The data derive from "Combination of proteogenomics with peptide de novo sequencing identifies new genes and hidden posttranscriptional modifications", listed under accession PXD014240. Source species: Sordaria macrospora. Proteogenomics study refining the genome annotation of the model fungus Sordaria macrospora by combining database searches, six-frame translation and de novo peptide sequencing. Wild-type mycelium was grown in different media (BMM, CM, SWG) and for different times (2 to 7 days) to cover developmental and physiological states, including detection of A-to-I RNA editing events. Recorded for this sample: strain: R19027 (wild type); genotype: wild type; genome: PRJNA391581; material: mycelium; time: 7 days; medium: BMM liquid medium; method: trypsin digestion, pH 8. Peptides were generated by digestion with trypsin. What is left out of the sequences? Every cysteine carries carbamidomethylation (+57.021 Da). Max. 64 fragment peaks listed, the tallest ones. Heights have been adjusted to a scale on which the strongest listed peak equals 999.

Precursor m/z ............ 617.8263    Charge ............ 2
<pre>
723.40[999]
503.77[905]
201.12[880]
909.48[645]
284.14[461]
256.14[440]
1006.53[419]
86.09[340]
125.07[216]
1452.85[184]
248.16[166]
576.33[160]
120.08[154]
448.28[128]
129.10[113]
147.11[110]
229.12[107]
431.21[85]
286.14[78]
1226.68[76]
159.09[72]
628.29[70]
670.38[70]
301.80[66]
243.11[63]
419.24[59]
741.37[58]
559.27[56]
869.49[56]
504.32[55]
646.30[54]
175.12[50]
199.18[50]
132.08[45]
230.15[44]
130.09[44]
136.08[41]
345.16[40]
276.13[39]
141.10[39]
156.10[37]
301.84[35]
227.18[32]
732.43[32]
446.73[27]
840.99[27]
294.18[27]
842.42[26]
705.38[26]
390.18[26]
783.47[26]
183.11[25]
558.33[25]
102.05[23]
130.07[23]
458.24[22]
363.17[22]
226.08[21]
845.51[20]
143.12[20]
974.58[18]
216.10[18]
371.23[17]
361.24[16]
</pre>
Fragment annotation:
147.11 → y1
248.16 → y2
361.24 → y3
448.28 → y4
576.33 → y5
723.40 → y6
909.48 → y7
1006.53 → y8
503.77 → y8^2+
229.12 → b2
129.10 → y1-H2O
130.09 → y1-NH3
230.15 → y2-H2O
558.33 → y5-H2O
446.73 → y7-NH3^2+
201.12 → a2
216.10 → int(QS)
256.14 → int(PW-CO)
276.13 → int(FQ)
284.14 → int(PW)
345.16 → int(FQS-H2O)
363.17 → int(FQS)
431.21 → int(PWF)
559.27 → int(PWFQ)
646.30 → int(PWFQS)
86.09 → immonium L/I
120.08 → immonium F
159.09 → immonium W
First choice: DIPWFQSITK
Confidence in the match: 99%
PTMs: none
Molecular formula: C59H87N13O16
Monoisotopic mass: 1233.6394 Da
Precursor mass error: -1.1 ppm
Explained intensity: 79%
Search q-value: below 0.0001
Observed mass: 1233.638 Da